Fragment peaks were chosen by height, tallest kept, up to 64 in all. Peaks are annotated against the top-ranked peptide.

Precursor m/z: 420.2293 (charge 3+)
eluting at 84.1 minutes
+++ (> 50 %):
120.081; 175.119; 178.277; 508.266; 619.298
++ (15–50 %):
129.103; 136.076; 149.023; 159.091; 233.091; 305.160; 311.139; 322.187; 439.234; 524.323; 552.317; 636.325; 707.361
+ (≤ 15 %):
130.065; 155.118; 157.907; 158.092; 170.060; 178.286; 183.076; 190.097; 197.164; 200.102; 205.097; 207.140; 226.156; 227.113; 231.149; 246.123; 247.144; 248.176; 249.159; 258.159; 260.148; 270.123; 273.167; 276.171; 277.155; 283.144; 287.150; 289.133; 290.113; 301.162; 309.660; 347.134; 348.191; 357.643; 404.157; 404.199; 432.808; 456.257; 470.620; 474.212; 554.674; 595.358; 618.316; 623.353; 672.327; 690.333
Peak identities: 120.08 -> immonium F, 136.08 -> immonium Y, 158.09 -> y1-NH3, 159.09 -> immonium W, 175.12 -> y1, 200.10 -> AQ internal, 246.12 -> y3-NH3++, 248.18 -> a2, 249.16 -> YI-CO internal, 258.16 -> b2-H2O, 276.17 -> b2, 277.16 -> YI internal, 283.14 -> FY-CO internal, 305.16 -> y2-NH3, 311.14 -> FY internal, 322.19 -> y2, 348.19 -> YIA internal, 439.23 -> b3, 508.27 -> y3, 524.32 -> a4, 552.32 -> b4, 595.36 -> a5, 618.32 -> y4-H2O, 619.30 -> y4-NH3, 623.35 -> b5, 636.33 -> y4, 690.33 -> y5-NH3, 707.36 -> y5
Candidate: KFYIAQWFR - 99%
Modifications: none; Elemental formula: C64H87N15O12; Theoretical neutral mass: 1257.6659 Da; Bonds covered: 7 of 8; Source protein: Nipped-B-like protein (Nipbl, Q6KCD5); Taxon: Mus musculus; Neutral mass: 1257.666 Da; Residues whose order the peaks leave open: K1-F2

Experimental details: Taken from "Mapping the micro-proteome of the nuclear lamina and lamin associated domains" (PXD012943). Taxon: Mus musculus. Proteins were cut into peptides with trypsin. Instrument: LTQ Orbitrap (fragmentation by HCD).